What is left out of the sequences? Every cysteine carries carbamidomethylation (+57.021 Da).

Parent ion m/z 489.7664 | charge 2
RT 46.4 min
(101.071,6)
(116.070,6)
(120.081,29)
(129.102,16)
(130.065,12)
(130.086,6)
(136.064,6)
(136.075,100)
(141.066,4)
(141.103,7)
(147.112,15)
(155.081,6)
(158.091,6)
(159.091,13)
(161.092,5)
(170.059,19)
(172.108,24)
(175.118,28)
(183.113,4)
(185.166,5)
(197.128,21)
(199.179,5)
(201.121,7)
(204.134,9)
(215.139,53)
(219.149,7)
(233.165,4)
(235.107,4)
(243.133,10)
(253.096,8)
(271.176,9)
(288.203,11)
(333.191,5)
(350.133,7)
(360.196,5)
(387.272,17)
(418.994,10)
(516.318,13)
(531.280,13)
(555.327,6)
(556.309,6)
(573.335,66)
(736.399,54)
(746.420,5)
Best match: ELYGEVIR (high, 99%)
Modifications: none
Calculated mass: 977.5182 Da
Bond coverage: 6 of 7
Protein: Phosphatidylinositol 3,4,5-trisphosphate 5-phosphatase 1 (INPP5D, Q92835)
Position in protein: 219-226
Taxon: Homo sapiens
Observed mass: 977.518 Da
Residues the ladder does not order: E1-L2
Marked peaks: 175.118 is y1, 288.203 is y2, 387.272 is y3, 516.318 is y4, 573.335 is y5, 736.399 is y6, 243.133 is b2, 158.091 is y1-NH3, 271.176 is y2-NH3, 555.327 is y5-H2O, 556.309 is y5-NH3, 215.139 is a2, 350.133 is internal-YGE, 136.075 is imm Y

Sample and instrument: Taxon: Homo sapiens. Sample conditions: strain: OSU-CLL; material: cells; treatment: alkyne-tagged analog 19; time: 2 h; extract: click-chemistry biotin azide streptavidin pull-down, tryptic digest. Proteins were proteolysed with trypsin. Fragment spectra were generated by HCD and measured on Orbitrap Fusion Lumos.